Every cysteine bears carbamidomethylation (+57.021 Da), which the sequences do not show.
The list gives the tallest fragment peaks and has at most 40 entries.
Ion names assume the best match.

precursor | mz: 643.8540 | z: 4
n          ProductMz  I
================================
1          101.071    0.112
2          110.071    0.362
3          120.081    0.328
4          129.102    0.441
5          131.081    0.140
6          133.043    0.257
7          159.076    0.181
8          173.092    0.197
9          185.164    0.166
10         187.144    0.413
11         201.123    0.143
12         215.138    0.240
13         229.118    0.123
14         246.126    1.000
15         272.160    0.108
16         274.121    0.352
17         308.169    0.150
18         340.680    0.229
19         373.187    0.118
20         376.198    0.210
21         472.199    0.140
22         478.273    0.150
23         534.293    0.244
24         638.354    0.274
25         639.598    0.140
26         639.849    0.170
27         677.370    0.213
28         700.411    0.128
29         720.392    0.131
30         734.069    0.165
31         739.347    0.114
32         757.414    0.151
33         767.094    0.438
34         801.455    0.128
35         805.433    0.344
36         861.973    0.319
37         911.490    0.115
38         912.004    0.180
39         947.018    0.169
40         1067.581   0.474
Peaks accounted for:
mz,ion
720.392,y7
1067.581,y10 +PHL
534.293,y10 2+
805.433,y15 2+
861.973,y16 2+ +I
947.018,y18 2+ +AV
677.370,y19 3+ +H
734.069,y21 3+ +AV
767.094,y22 3+ +V
274.121,b2 +CL
373.187,b3 +V
340.680,b6 2+ +AVH
376.198,b7 2+ +A
129.102,y1-H2O
133.043,a1
246.126,a2
639.598,prec-NH3 4+
131.081,internal TG-CO
159.076,internal TG
187.144,internal LT-CO
201.123,internal LS
215.138,internal LT
272.160,internal LTG
308.169,internal AVH
101.071,immonium Q
110.071,immonium H
639.849,prec-NH3 4+ isotope
What it could be:
* CLVAVHAVIGDELKPHLSQLTGSK: 90%
PTMs: only the fixed ones
Molecular formula: C113H190N32O34S
Calculated monoisotopic mass: 2571.3843 Da
Error: +1.0 ppm
Explained intensity: 77%
Backbone bonds with an ion: 9 of 23
From protein: CLIP-associating protein 2 (CLASP2, O75122)
Position in protein: 1243-1266
Neutral mass: 2571.387 Da

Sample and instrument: This sample is of Homo sapiens origin. Fragmentation type: HCD.